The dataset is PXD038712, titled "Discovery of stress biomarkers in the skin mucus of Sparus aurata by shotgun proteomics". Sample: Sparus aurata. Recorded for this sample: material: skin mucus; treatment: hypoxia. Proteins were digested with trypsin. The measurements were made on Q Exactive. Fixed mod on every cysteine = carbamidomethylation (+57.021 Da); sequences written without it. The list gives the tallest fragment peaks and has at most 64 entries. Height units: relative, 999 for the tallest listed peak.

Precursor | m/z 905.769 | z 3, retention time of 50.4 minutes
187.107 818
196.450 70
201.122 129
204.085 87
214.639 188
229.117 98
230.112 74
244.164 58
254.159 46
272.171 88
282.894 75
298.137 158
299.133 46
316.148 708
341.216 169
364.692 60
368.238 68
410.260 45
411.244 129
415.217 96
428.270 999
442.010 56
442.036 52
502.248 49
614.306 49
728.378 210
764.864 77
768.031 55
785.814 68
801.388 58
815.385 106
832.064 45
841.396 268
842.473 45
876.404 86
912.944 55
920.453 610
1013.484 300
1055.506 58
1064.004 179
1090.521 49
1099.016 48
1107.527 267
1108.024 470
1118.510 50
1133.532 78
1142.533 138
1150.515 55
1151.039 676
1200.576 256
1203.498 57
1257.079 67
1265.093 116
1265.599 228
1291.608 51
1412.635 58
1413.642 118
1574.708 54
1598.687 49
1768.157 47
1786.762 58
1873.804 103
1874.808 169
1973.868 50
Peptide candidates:
1) SVEVSSTGEPITHTGQVYDANDPRR (probable)
Modified residues: none | Molecular formula: C113H179N35O43 | Monoisotopic mass: 2714.2896 Da | Explained intensity: 72% | Taxon: Sparus aurata | Precursor neutral mass: 2714.285 Da | Cleavage: one end was not made by the enzyme | Residues the ladder does not order: S1-V2, G8-E9, P10-I11, H13-D19, A20-D22, P23-R25
Ions assigned: b2 at 187.107 | internal VE-28 at 201.122 | y3^2+ at 214.639 | internal VE at 229.117 | internal PR at 254.159 | b3-18 at 298.137 | b3 at 316.148 | y6^2+ at 364.692 | y3-18 at 410.260 | y3-17 at 411.244 | b4 at 415.217 | y3 at 428.270 | b5 at 502.248 | y6 at 728.378 | y13^2+ at 764.864 | y14^2+ at 815.385 | y16^2+ at 920.453 | y18^2+ at 1013.484 | y19^2+ at 1064.004 | y20-17^2+ at 1099.016 | y20^2+ at 1107.527 | y20^2+ isotope at 1108.024 | y21-17^2+ at 1142.533 | y21^2+ at 1151.039 | y22^2+ at 1200.576 | y23^2+ at 1265.093 | y23^2+ isotope at 1265.599